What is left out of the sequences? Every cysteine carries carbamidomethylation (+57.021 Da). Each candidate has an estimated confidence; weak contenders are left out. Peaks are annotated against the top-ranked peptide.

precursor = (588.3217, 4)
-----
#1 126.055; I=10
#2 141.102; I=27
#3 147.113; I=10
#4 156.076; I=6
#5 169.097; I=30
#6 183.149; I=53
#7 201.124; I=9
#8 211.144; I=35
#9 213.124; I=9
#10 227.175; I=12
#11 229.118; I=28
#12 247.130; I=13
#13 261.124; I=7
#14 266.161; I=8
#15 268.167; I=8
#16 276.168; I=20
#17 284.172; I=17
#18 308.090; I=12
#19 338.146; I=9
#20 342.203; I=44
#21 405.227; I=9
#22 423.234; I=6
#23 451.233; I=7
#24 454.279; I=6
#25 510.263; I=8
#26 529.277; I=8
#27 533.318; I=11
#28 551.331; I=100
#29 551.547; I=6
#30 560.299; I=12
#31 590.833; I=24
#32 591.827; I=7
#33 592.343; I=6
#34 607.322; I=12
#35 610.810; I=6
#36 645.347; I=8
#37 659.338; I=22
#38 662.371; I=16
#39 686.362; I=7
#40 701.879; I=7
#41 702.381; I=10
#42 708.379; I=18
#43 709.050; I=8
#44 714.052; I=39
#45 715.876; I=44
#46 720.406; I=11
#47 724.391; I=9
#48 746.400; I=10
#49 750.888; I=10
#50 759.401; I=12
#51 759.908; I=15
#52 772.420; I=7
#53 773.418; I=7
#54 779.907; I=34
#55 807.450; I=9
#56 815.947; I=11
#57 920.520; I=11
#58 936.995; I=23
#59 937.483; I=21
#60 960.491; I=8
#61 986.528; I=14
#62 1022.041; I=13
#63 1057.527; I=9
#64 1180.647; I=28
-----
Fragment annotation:
y1: 147.113
y2: 284.172
y4: 454.279
y5: 551.331
y5++: 276.168
y7: 807.450
y10: 1180.647
y10++: 590.833
y13++: 759.401
y14++: 815.947
y16++: 936.995
y17++: 986.528
y18++: 1022.041
y19+++: 714.052
y20+++: 746.400
b2: 211.144
b6: 592.343
b7: 720.406
b13++: 715.876
b14++: 772.420
y2-H2O: 266.161
y6-NH3: 662.371
y12-NH3++: 686.362
y13-NH3++: 750.888
a2: 183.149
int PA-CO: 141.102
int PA: 169.097
int PY: 261.124
int PAV: 268.167
int EAH: 338.146
int PGLH: 405.227
int IEAH: 451.233
int PPAVNQ: 607.322
y13++ 13C: 759.908
Shortlist:
1. IPPAVNQIEAHPYLQQPGLHK (confidence 99%)
Elemental formula: C108H168N30O29 | Share of listed intensity explained: 64% | From protein: D-xylose reductase [NAD(P)H] (AO090023000749, Q2UGR1) | Position in protein: 176-196 | Species: Aspergillus oryzae

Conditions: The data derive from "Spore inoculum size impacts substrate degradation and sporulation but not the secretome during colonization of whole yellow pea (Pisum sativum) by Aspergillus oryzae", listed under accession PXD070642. The study covers Lathyrus oleraceus and Aspergillus oryzae RIB40. The protease used was trypsin. Run on Orbitrap Exploris 480.